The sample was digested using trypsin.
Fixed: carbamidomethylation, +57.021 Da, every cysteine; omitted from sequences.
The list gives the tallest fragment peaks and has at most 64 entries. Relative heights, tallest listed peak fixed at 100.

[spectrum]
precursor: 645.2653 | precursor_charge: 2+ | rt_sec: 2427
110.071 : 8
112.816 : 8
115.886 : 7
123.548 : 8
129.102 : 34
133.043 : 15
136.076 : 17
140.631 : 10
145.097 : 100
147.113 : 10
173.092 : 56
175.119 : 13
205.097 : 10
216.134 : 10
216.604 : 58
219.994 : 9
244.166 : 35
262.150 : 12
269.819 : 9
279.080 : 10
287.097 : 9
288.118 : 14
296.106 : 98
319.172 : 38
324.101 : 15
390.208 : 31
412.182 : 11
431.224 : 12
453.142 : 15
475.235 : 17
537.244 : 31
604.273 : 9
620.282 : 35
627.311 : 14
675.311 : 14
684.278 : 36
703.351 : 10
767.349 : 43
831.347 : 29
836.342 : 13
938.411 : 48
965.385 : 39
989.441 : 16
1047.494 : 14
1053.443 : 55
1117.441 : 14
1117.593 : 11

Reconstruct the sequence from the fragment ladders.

With a charge of 2+, the precursor at m/z 645.2653 amounts to 1288.516 Da as a neutral molecule.

y ladder, starting at 19.018 for water plus a proton, read from the C-terminus:
y1 175.119: +156.101 = R
y2 262.150: +87.031 = S
y3 319.172: +57.022 = G
y4 390.208: +71.036 = A
y5 537.244: +147.036 = M(+15.99)
y6 684.278: +147.034 = M(+15.99)
y7 831.347: +147.069 = F
y ion 1117.441: +286.094 = residues left unassigned
MH+ exceeds the last y ion by 172.08, corresponding to possibly A + T (order not shown)

b series, N-terminal residue first, counted from a proton (1.007):
b2 173.092: +172.085 = possibly A + T (order not shown)
b3 288.118: +115.026 = D

Given the precursor mass, the b ion at 288.118 and the y ion at 831.347 break bonds that are 171.07 apart: possibly G + N (order not shown)

These singly charged ions give only part of the sequence: [172.085]D[171.07]FM(ox)M(ox)AGSR.

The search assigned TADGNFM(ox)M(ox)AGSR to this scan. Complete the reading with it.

172.085 = TA (calculated 172.085)
171.07 = GN (calculated 171.064)
Calculated mass 1288.518 Da; observed 1288.516 Da.

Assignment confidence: confident
Interpreted peaks: [(175.119, "y1"), (262.150, "y2"), (319.172, "y3"), (390.208, "y4"), (537.244, "y5"), (684.278, "y6"), (831.347, "y7"), (1117.441, "y10"), (173.092, "b2"), (288.118, "b3"), (620.282, "y6-CH4SO"), (767.349, "y7-CH4SO"), (938.411, "y9-CH4SO"), (1053.443, "y10-CH4SO"), (145.097, "a2"), (287.097, "int(DGN)")]
Apparently also in the isolation window: CYECAEACPK, charge 2, m/z 644.24; its peaks: y1 147.113, y2 244.166, b2 324.101, b3 453.142, y4 475.235, y5 604.273, y6 675.311